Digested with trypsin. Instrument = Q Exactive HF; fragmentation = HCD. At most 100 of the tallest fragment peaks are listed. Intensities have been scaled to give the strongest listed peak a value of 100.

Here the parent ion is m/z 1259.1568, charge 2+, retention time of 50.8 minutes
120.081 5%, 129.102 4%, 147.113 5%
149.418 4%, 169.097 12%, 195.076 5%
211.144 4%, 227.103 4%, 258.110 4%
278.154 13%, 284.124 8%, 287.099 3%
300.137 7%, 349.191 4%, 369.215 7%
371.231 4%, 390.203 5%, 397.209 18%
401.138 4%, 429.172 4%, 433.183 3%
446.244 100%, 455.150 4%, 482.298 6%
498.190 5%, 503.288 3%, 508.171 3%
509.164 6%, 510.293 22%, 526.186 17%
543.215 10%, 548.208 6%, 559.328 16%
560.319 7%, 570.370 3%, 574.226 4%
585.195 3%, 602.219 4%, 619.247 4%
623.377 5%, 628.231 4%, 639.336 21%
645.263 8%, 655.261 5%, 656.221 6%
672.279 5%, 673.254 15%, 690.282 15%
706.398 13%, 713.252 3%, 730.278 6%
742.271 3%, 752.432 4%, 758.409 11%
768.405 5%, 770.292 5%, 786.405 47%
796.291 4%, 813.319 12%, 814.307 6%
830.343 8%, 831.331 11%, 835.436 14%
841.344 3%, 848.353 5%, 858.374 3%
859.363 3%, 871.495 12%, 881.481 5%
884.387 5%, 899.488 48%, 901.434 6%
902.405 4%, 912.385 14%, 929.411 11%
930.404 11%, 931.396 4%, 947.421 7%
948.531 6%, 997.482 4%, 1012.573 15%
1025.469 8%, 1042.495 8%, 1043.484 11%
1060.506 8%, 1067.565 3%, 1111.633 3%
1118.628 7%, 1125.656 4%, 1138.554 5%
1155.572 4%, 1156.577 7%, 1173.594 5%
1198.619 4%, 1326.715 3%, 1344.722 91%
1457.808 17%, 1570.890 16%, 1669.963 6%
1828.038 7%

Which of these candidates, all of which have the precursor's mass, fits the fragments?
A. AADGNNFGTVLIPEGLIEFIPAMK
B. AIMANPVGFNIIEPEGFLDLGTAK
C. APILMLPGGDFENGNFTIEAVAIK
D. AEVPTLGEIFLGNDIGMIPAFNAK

Answer: A (AADGNNFGTVLIPEGLIEFIPAMK).

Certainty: secure
Annotated peaks: 147.113 [y1], 278.154 [y2], 349.191 [y3], 446.244 [y4], 559.328 [y5], 706.398 [y6], 835.436 [y7], 948.531 [y8], 1118.628 [y10], 1344.722 [y12], 1457.808 [y13], 1570.890 [y14], 1669.963 [y15], 1828.038 [y17], 258.110 [b3], 429.172 [b5], 543.215 [b6], 690.282 [b7], 848.353 [b9], 947.421 [b10], 1060.506 [b11], 1173.594 [b12], 129.102 [y1-H2O], 1326.715 [y12-H2O], 526.186 [b6-NH3], 672.279 [b7-H2O], 673.254 [b7-NH3], 730.278 [b8-NH3], 830.343 [b9-H2O], 831.331 [b9-NH3], 929.411 [b10-H2O], 930.404 [b10-NH3], 1042.495 [b11-H2O], 1043.484 [b11-NH3], 1155.572 [b12-H2O], 169.097 [PA internal], 211.144 [IP internal], 227.103 [PE internal], 284.124 [PEG internal], 287.099 [DGN internal], 300.137 [PAM internal], 371.231 [GTVL internal], 390.203 [IEF internal], 397.209 [IPEG internal], 401.138 [DGNN internal], 433.183 [GNNF internal], 503.288 [LIEF internal], 510.293 [PEGLI internal], 639.336 [PEGLIE internal], 120.081 [immonium F]